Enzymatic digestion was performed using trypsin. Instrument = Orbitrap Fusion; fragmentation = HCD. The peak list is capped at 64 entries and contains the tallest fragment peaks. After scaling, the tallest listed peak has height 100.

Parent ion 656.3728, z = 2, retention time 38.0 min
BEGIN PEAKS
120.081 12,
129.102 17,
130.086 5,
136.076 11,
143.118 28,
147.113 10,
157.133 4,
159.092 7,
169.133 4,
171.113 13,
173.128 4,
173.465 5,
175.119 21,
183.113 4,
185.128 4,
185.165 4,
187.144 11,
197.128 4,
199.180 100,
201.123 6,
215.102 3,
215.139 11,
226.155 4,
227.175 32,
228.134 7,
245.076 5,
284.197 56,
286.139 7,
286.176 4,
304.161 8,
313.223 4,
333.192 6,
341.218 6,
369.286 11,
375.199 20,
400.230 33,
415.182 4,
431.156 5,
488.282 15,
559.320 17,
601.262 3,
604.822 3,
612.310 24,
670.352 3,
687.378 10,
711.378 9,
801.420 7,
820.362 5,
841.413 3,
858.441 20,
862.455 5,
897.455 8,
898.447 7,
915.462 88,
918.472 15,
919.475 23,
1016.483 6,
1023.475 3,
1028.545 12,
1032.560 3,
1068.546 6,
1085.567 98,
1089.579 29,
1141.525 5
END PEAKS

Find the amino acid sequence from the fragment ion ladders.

Neutral precursor mass: 1310.731 Da, from m/z 656.3728 at charge 2+.

The y ions, taken from the C-terminus, build up from water plus a proton (19.018):
y1 175.119: +156.101 = R
y2 304.161: +129.042 = E
y3 375.199: +71.038 = A
y4 488.282: +113.083 = L/I
y5 559.320: +71.038 = A
y6 687.378: +128.058 = Q
y7 801.420: +114.042 = N
y8 858.441: +57.021 = G
y9 915.462: +57.021 = G
y10 1028.545: +113.083 = L/I
y11 1085.567: +57.022 = G
What is left from the last y ion to MH+: 226.17 = maybe L/I + L/I

For the b series, read from the N-terminus and start from a proton (1.007):
b2 227.175: +226.168 = maybe L/I + L/I
b3 284.197: +57.022 = G

These steps get as far as <gap 226.168>GLGGNQALAER, leaving the gaps open. Each L may be isoleucine.

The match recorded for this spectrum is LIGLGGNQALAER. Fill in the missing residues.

- LI: calculated 226.168, observed 226.168
Peptide mass: 1310.731 Da (calculated).

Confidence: 99%
What each peak is:
- 199.180: a2
- 1085.567: y11
- 915.462: y9
- 284.197: b3
- 227.175: b2
- 143.118: int IG-CO
- 175.119: y1
- 375.199: y3
- 858.441: y8
- 559.320: y5
- 488.282: y4
- 171.113: int IG
- 1028.545: y10
- 687.378: y6
- 304.161: y2
- 897.455: y9-H2O
- 228.134: int GLG
- 801.420: y7
- 341.218: int IGLG
- 1068.546: y11-NH3
- 157.133: int AL-CO
- 185.128: int AL
- 670.352: y6-NH3
- 841.413: y8-NH3